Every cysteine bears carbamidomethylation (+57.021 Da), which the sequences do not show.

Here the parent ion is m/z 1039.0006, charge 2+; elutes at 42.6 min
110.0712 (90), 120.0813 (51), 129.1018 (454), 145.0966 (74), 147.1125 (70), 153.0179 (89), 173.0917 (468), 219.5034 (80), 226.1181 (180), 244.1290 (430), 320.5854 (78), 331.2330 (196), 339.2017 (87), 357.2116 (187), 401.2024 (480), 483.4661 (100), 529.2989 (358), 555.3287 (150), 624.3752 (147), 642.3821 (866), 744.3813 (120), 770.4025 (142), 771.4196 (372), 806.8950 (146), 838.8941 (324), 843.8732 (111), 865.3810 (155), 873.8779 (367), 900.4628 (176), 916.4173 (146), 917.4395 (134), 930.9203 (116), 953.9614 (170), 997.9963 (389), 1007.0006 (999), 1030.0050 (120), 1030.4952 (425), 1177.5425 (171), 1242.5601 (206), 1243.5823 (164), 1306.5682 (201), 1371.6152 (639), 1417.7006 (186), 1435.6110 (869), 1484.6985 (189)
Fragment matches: y1+ 147.1125; y3+ 331.2330; y5+ 555.3287; y7+ 770.4025; y8+ 917.4395; y10+ 1177.5425; y11+ 1306.5682; y12+ 1435.6110; y14++ 838.8941; b2+ 173.0917; b4+ 401.2024; b5+ 529.2989; b6+ 642.3821; b7+ 771.4196; b8+ 900.4628; b15++ 873.8779; y1-H2O+ 129.1018; y12-CH4SO+ 1371.6152; y13-CH4SO+ 1484.6985; y14-CH4SO++ 806.8950; b6-H2O+ 624.3752; b11-CH4SO+ 1243.5823; b15-NH3++ 865.3810; a2+ 145.0966; p-CH4SO++ 1007.0006; p-H2O++ 1030.0050; p-NH3++ 1030.4952; int DK 244.1290; int LDK 357.2116; immonium H 110.0712
Interpretation: TALDKIEEMEM[+15.9949]TNSHLAK (prob. 0.55); else TALDKIEEM[+15.9949]EMTNSHLAK (prob. 0.40)
From protein: Leucine-rich repeat flightless-interacting protein 2 (LRRFIP2, Q9Y608) | Residues: 688-705

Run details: Material from Homo sapiens was analysed. Protease used: trypsin. Which fragmentation method? HCD.